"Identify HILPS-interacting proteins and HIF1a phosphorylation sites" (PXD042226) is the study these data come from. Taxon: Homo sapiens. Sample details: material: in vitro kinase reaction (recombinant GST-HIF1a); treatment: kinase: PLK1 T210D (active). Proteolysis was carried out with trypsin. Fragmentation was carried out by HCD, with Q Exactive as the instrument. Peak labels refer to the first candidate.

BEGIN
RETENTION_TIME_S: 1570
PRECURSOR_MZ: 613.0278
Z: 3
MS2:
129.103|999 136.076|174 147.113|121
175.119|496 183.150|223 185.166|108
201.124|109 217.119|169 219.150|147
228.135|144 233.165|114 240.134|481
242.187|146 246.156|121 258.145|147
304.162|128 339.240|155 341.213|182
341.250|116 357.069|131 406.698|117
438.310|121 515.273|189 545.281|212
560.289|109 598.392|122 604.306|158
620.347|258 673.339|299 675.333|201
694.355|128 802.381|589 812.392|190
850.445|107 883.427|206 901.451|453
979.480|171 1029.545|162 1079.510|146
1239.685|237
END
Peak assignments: y1 +R 175.119, y2 +A 246.156, y5 +ANN 545.281, y6 +Q 673.339, y7 +E 802.381, y8 +V 901.451, y9 +K 1029.545, y9(2+) 515.273, y11 +PL 1239.685, y11(2+) 620.347, b3 +GTV 258.145, b6 +IKV 598.392, b3-H2O 240.134, int. TV 201.124, int. IK 242.187, int. PLK 339.240, int. IKVP 438.310
Possible peptides:
- GTVIKVPLKVEQANNAR (99%)
Mods: none
Formula: C80H141N25O24
Theoretical neutral mass: 1836.0581 Da
Share of listed intensity explained: 50%
Protein: Unconventional myosin-VI (MYO6, Q9UM54)
Taxon: Homo sapiens